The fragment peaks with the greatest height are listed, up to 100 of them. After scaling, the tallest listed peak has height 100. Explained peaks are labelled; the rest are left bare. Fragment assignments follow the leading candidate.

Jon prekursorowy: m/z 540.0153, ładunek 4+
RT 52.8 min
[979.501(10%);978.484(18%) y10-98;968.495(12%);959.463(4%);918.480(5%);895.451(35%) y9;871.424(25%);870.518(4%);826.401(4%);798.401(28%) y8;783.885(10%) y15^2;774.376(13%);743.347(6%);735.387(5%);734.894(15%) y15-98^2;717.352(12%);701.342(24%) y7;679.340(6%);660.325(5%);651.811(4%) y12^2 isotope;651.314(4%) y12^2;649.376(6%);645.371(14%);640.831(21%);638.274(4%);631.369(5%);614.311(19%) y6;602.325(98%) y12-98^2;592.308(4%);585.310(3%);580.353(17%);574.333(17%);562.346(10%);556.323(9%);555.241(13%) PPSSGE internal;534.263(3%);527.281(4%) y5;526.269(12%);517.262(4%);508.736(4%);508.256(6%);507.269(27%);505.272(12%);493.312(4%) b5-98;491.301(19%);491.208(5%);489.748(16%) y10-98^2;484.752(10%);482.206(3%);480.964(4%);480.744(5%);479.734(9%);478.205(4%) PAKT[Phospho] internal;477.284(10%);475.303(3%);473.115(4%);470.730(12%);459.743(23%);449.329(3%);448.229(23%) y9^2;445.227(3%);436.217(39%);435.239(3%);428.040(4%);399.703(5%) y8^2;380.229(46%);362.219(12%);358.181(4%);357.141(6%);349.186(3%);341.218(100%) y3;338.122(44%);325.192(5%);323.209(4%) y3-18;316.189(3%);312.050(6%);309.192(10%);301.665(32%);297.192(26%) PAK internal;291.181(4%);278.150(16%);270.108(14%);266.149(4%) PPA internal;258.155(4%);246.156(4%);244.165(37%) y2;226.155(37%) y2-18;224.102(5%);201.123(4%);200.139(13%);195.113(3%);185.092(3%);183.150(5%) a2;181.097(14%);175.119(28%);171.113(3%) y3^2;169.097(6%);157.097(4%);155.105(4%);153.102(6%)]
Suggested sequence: IPAKT[Phospho]PPAPKT[Phospho]PPSSGEPPK, very high
Mods: phosphorylation on T5 and phosphorylation on T11
Molecular formula: C91H151N23O33P2
Calculated monoisotopic mass: 2156.0320 Da
Matched intensity: 42%
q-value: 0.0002

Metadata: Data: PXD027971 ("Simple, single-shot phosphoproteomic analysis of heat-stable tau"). Species in the dataset: Macaca mulatta and Rattus norvegicus. Recorded for this sample: material: dorsolateral prefrontal cortex; time: 15.5 years of age; age group: young; extract: heat-stable fraction, TiO2 phosphopeptide enrichment. Digestion protease: trypsin. Note that the instrument was Q Exactive.